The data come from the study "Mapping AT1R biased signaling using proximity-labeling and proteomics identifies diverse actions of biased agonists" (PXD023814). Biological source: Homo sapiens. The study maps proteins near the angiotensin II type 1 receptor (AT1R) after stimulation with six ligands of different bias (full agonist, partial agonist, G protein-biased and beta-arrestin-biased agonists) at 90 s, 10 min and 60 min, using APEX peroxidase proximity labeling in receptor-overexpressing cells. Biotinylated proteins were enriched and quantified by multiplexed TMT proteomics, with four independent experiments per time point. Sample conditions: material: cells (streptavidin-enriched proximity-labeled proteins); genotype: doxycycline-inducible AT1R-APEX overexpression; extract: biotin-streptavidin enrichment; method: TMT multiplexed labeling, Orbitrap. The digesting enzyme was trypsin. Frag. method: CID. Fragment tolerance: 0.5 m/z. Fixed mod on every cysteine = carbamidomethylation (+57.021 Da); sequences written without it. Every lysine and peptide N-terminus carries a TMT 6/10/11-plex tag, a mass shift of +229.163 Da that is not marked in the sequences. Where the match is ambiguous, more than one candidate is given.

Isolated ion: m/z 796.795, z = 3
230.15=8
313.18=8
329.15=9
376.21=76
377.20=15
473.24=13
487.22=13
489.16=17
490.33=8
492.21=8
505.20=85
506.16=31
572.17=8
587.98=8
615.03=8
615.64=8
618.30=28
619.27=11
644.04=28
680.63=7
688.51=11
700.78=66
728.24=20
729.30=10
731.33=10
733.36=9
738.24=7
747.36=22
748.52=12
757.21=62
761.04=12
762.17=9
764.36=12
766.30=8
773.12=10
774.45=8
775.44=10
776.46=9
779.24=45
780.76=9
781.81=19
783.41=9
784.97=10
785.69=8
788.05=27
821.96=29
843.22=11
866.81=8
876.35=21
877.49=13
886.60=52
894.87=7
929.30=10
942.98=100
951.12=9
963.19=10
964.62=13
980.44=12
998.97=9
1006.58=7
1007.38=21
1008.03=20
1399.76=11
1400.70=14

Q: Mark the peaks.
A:
ion	m/z
y1	376.21
y2	505.20
y3	618.30
y4	747.36
y5	876.35
b1	329.15
b2	492.21
b5	733.36
b10(2+)	644.04
b11	1399.76
b11(2+)	700.78
b12(2+)	757.21
b15(2+)	942.98
y2-H2O	487.22
y1 M+1	377.20
y2 M+1	506.16
y3 M+1	619.27
y4 M+1	748.52
y5 M+1	877.49

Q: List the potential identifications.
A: VYGPSTEPLLLLEEIEK (prob. 0.99)

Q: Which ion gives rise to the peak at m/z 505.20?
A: That peak, m/z 505.20, is y2: the last 2 residues (EK), charge 1+.

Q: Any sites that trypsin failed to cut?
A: Zero.

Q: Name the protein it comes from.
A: NEDD4-binding protein 1 (N4BP1, O75113), residues 370 to 386.